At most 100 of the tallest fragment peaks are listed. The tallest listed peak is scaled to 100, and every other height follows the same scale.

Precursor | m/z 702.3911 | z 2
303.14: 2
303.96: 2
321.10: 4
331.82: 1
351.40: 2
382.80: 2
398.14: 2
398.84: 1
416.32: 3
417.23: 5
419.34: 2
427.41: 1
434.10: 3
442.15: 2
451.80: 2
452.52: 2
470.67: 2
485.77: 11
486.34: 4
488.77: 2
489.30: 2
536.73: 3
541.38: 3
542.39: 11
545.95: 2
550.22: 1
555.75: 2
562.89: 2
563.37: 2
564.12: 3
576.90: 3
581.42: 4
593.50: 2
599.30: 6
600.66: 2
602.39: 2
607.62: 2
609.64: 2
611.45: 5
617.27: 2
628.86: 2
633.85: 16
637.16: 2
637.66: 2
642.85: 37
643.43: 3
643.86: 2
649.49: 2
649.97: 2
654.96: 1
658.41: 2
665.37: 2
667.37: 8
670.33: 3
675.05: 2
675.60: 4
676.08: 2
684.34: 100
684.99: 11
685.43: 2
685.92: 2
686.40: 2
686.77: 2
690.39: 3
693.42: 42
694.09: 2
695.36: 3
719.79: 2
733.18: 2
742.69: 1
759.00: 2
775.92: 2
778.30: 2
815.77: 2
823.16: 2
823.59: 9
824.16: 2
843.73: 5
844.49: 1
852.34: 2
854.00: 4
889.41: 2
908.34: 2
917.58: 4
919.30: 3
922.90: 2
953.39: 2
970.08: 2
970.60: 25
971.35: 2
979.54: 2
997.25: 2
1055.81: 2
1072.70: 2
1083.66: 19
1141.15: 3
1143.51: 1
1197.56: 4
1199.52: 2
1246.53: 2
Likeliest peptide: [+304.2071]-YIELFLNST
Est. probability: 0.99
Share of listed intensity explained: 22% | Backbone bonds with an ion: 2 of 8 | Measured neutral mass: 1402.768 Da
Peak labels:
| m/z | ion |
|---|---|
| 693.42 | precursor-H2O++ |
| 970.60 | b5 |
| 1083.66 | b6 |
| 823.59 | b4 or y7 |
| 417.23 | y4-NH3 |
| 321.10 | y3 |
| 416.32 | y4-H2O |

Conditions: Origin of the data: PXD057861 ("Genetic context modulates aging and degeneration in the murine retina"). The origin of the sample is Mus musculus. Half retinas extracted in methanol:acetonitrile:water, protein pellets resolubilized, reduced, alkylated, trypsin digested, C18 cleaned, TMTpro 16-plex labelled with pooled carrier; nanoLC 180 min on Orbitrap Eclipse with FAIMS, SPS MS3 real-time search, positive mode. Recorded for this sample: material: retina; mixed conditions: nine mouse strains at 4, 12 and 18 months, both sexes, plus pooled carrier channel. Protease for the digest: trypsin. Spectra were recorded on Orbitrap Eclipse using CID fragmentation. Fragments were measured at unit resolution, so match them within 0.5 m/z.